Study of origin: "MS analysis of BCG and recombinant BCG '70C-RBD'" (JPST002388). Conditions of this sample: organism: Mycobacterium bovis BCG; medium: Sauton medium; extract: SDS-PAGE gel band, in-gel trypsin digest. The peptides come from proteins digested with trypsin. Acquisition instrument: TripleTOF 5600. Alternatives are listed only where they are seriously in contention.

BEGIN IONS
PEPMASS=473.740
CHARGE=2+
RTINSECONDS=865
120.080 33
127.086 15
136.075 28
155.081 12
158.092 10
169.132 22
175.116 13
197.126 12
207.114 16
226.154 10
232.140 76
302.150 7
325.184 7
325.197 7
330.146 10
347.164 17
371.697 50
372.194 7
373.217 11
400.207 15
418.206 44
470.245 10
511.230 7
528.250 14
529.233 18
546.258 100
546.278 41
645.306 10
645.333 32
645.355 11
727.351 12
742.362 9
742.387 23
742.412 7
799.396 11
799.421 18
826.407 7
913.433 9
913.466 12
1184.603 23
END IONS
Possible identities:
#1 FGPVQADGR | firm, 99%
Elemental formula: C41H63N13O13 | Observed mass: 945.465 Da | Order not fixed by the main ion series: none
What each peak is:
120.080: imm(F)
127.086: internal-GP-CO
155.081: internal-GP
158.092: y1-NH3
175.116: y1
232.140: y2
302.150: b3
325.184: internal-PVQ
330.146: y3-NH3
347.164: y3
371.697: y7++
400.207: y8++
418.206: y4
528.250: y5-H2O
529.233: y5-NH3
546.258: y5
645.333: y6
742.387: y7
799.396: y8